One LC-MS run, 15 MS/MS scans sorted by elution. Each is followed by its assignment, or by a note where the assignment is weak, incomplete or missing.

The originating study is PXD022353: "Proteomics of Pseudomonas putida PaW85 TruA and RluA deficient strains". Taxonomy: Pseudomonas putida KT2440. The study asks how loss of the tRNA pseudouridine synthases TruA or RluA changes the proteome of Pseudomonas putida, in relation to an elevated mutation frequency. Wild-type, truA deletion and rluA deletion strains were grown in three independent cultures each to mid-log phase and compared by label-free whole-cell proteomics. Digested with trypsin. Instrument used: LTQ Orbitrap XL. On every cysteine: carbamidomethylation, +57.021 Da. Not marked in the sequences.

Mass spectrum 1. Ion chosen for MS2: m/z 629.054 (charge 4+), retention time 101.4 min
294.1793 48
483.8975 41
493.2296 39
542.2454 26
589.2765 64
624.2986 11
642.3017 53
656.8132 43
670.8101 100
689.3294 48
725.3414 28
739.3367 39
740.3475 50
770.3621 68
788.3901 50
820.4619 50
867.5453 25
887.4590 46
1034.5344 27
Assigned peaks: y2 at 294.1793, b13^3 at 493.2296, b14^3 at 542.2454, b11^2 at 589.2765, precursor-NH3^4 at 624.2986, b6 at 642.3017, b12^2 at 670.8101, y5 at 689.3294, b13^2 at 739.3367, b7 at 770.3621, y6 at 788.3901, y7 at 887.4590, y8 at 1034.5344
Call: AMRPGEQHGVNYHFVVHEEFK via the M+2 peak (90%)
Backbone bonds with an ion: 9 of 20
From protein: Guanylate kinase (gmk, Q88C87)
Protein positions: 43-63
Taxon: Pseudomonas putida

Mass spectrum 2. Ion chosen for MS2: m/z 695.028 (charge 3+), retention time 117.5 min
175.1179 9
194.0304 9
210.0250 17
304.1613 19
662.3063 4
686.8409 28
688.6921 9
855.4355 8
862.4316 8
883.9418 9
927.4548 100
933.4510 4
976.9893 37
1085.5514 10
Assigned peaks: y1 at 175.1179, precursor-NH3^3 at 688.6921, y15^2 at 855.4355, y16^2 at 883.9418, y17^2 at 927.4548, y18^2 at 976.9893
Call: KVSGPGEAPRWEIFTHGGR via the M+2 peak (90%)
Backbone bonds with an ion: 5 of 18
From protein: Imidazole glycerol phosphate synthase subunit HisF (hisF, Q88R41)
Protein positions: 134-152
Taxon: Pseudomonas putida

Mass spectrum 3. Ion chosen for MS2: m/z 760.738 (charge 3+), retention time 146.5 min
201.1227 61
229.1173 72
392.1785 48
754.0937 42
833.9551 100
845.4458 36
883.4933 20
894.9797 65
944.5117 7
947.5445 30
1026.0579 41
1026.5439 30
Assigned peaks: a2 at 201.1227, b2 at 229.1173, b3 at 392.1785, y16^2 at 845.4458, y17^2 at 894.9797, y18^2 at 944.5117
Call: VEYVVSLDKLGVHDVEHVGGK via the M+1 peak (60%); another sequence or form (40%)

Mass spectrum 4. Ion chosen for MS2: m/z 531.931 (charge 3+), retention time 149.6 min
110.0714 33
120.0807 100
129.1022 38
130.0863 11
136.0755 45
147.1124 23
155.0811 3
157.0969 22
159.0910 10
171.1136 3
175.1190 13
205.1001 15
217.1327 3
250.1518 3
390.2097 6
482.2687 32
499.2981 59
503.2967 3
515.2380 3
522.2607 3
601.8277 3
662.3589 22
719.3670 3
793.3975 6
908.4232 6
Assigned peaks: int GV-CO at 129.1022, Imm-Y at 136.0755, int GV at 157.0969, int VA at 171.1136, y1 at 175.1190, y4^2 at 250.1518, y4-NH3 at 482.2687, y4 at 499.2981, b6 at 515.2380, y5 at 662.3589, y6 at 793.3975, y7 at 908.4232
Call: SEAGVAVADMYPNLR via the M+1 peak (90%)
Backbone bonds with an ion: 6 of 14
From protein: N-acetyl-gamma-glutamyl-phosphate reductase 1 (argC1, Q88QQ6)
Protein positions: 36-50
Taxon: Pseudomonas putida

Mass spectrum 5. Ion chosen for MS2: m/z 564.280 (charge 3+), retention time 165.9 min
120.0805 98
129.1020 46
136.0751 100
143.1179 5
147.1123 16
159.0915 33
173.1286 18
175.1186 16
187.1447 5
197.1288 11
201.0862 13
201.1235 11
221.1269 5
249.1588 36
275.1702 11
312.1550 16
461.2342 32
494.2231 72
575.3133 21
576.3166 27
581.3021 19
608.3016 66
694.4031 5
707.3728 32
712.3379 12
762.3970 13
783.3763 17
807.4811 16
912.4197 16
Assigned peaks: Imm-F at 120.0805, y1-H2O at 129.1020, y1 at 147.1123, int AE at 201.0862, y3 at 275.1702, y5 at 461.2342, b6 at 581.3021, y6 at 608.3016, y7 at 707.3728, b7 at 712.3379, b8 at 783.3763, b9 at 912.4197
Call: SAHITAMAEAVFGEAGK via the M+1 peak (99%)
Backbone bonds with an ion: 9 of 16
From protein: Antitoxin Xre (xre, Q88K58)
Protein positions: 100-116
Taxon: Pseudomonas putida

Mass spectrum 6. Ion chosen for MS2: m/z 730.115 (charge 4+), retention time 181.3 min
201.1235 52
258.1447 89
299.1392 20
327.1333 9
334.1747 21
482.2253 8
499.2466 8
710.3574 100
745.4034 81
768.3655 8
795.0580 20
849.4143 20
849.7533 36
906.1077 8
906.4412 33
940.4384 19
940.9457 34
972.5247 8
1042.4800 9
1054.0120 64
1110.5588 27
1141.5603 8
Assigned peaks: b2 at 201.1235, b3 at 258.1447, int YY-CO at 299.1392, int YY at 327.1333, int GLY at 334.1747, y6 at 710.3574, y13^2 at 768.3655, y20^3 at 795.0580, y21^3 at 849.4143, y21^3 iso1 at 849.7533, y23^3 at 906.1077, y23^3 iso1 at 906.4412, y16^2 at 940.4384, y16^2 iso1 at 940.9457, y18^2 at 1054.0120, y19^2 at 1110.5588
Call: SLGLYYINLSEKPDDKQNQPGFFSR via the M+1 peak (70%); SLGLYYINLSEKPEDKNNQPGFFSR via the M+1 peak (15%); another sequence or form (15%)
More than one sequence is compatible with the scan.

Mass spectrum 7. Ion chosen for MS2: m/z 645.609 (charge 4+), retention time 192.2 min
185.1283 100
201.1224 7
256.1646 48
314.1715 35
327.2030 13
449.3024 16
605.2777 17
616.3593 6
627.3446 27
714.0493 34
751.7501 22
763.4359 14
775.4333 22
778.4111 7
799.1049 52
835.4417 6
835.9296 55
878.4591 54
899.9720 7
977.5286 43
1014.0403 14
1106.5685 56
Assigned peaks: b2 at 185.1283, b3 at 256.1646, b4 at 327.2030, y8^2 at 449.3024, y19^3 at 714.0493, y20^3 at 751.7501, y21^3 at 775.4333, y22^3 at 799.1049, y15^2 at 835.9296, y16^2 at 899.9720, y18^2 at 1014.0403
Call: ALAAIIDLKGDNEDQN(+0.98)VGIALLRR (50%); ALAAIIDLKGDN(+0.98)EDQNVGIALLRR (25%); ALAAIIDLKGDNEDQ(+0.98)NVGIALLRR (10%); another sequence or form (15%)
Localization is not certain.
From protein: Chaperonin GroEL (groEL, Q88N55)
Protein positions: 422-445
Taxon: Pseudomonas putida

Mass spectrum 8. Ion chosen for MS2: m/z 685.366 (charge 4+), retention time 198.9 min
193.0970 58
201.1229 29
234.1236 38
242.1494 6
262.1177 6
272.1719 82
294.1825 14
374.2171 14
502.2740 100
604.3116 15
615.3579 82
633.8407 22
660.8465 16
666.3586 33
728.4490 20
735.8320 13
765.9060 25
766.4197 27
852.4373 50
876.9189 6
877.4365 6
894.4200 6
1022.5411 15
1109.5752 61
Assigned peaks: b2 at 201.1229, int LQ at 242.1494, y3 at 374.2171, y4 at 502.2740, y5 at 615.3579, b7-H2O at 666.3586, y6 at 728.4490, b10-NH3 at 1022.5411, b21-H2O^2 at 1109.5752
Call: SLLQGANINQYQHAVDVSALLQQAR via the M+1 peak (35%); SLLQGADINQYQHAVDVSALLQQAR (20%); another sequence or form (45%)
More than one sequence is compatible with the scan.

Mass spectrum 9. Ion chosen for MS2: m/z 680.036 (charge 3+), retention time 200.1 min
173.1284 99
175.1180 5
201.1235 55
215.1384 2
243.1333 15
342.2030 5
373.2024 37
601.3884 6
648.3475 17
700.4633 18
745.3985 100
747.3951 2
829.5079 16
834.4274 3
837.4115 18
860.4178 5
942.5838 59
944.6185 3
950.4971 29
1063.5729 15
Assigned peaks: y1 at 175.1180, int DLI at 342.2030, y6^2 at 373.2024, y5 at 648.3475, y6 at 745.3985, b7 at 837.4115, y7 at 860.4178, b8 at 950.4971, b9 at 1063.5729
Call: KYGPYDLIIIDPPTFQR via the M+2 peak (90%)
Backbone bonds with an ion: 7 of 16
From protein: S-adenosylmethionine-dependent methyltransferase domain-containing protein (PP_4306, Q88EZ4)
Protein positions: 222-238
Taxon: Pseudomonas putida

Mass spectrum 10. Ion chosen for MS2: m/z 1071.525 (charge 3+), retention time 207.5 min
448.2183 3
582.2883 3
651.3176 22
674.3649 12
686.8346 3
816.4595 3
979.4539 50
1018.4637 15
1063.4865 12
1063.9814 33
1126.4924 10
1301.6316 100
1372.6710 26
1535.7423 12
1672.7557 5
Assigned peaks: y4 at 448.2183, y13^2 at 651.3176, y14^2 at 686.8346, y8 at 816.4595, y13 at 1301.6316, y14 at 1372.6710, y15 at 1535.7423
Call: AIPNTPSEVAQGVTM(+15.99)YYAPSDADAALIDSAR via the M+2 peak (55%); another sequence or form (45%)

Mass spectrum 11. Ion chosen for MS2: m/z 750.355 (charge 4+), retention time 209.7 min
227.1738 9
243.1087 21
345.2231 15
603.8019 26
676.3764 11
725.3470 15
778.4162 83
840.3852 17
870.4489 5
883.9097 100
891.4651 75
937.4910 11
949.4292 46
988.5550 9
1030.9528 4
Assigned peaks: int IL at 227.1738, y3 at 345.2231, y9^2 at 603.8019, b6 at 676.3764, y11^2 at 725.3470, y13^2 at 840.3852, y14^2 at 883.9097, b8 at 937.4910, y15^2 at 949.4292, y16^2 at 1030.9528
Call: QHPSILFNYMSTEQDWQEFRDGIR via the M+1 peak (90%)
Backbone bonds with an ion: 8 of 23
From protein: Oxygen-dependent choline dehydrogenase (betA, Q88CW6)
Protein positions: 408-431
Taxon: Pseudomonas putida

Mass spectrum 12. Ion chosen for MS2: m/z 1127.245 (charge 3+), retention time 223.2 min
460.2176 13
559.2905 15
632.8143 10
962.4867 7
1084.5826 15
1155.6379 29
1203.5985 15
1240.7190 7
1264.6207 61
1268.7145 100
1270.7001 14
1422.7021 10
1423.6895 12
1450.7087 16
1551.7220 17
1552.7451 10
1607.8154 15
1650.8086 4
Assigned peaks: int PTFN at 460.2176, int PTFNV at 559.2905, y10^2 at 632.8143, b10 at 1084.5826, b11 at 1155.6379, a12 at 1240.7190, y10 at 1264.6207, b12 at 1268.7145, y12 at 1422.7021, y13 at 1551.7220, b29-NH3^2 at 1607.8154, y14 at 1650.8086
Call: AATETLRELVAIPTFNVEGTPQYENPEFLK via the M+2 peak (45%); AATETLRELVAIPTFN(+0.98)VEGTPQYENPEFLK via the M+1 peak (15%); another sequence or form (40%)
The extra dalton could be deamidation or an isotope peak.

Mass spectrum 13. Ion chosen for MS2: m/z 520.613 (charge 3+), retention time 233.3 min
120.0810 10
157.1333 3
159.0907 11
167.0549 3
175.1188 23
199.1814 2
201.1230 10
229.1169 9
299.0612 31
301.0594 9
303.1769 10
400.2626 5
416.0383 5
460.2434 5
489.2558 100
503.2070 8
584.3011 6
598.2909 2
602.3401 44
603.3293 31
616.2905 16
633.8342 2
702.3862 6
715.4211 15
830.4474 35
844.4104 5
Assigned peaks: Imm-W at 159.0907, y1 at 175.1188, int DL-CO at 201.1230, int DL at 229.1169, y2 at 303.1769, y3 at 489.2558, b5 at 503.2070, b6-H2O at 598.2909, y4 at 602.3401, b6 at 616.2905, y5 at 715.4211, y6 at 830.4474, b8 at 844.4104
Call: STQADLIDLIWQR via the M+1 peak (99%)
Backbone bonds with an ion: 8 of 12
From protein: RND efflux transporter, outer membrane protein (PP_3582, Q88GY3)
Protein positions: 252-264
Taxon: Pseudomonas putida

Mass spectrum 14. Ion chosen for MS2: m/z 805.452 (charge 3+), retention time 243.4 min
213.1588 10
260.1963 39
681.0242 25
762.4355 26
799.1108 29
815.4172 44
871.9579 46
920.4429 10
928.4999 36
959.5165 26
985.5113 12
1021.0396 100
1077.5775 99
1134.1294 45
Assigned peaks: y2 at 260.1963, precursor-H2O^3 at 799.1108, b14^2 at 815.4172, b15^2 at 871.9579, b16^2 at 928.4999, b17^2 at 985.5113, b18^2 at 1021.0396, b19^2 at 1077.5775, b20^2 at 1134.1294
Call: ERFAIEADRLTPTELLNALLK via the M+1 peak (90%)
Backbone bonds with an ion: 7 of 20
From protein: NAD-specific glutamate dehydrogenase (gdhB, Q88L55)
Protein positions: 1072-1092
Taxon: Pseudomonas putida

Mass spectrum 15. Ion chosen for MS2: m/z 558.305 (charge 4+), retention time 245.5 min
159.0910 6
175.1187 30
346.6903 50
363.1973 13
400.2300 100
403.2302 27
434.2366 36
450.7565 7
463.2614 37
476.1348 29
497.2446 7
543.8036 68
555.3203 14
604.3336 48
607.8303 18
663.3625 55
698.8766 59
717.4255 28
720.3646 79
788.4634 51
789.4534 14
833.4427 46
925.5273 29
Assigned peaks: y1 at 175.1187, y3 at 363.1973, y4 at 434.2366, y9^2 at 463.2614, y11^2 at 555.3203, y6 at 604.3336, y13^2 at 663.3625, y14^2 at 698.8766, y7 at 717.4255, b6 at 720.3646, y8 at 788.4634, b7 at 833.4427, y9 at 925.5273
Call: SSIREFLASEALHALGIATSR via the M+1 peak (99%)
Backbone bonds with an ion: 11 of 20
From protein: Protein nucleotidyltransferase YdiU (ydiU, Q88CW2)
Protein positions: 132-152
Taxon: Pseudomonas putida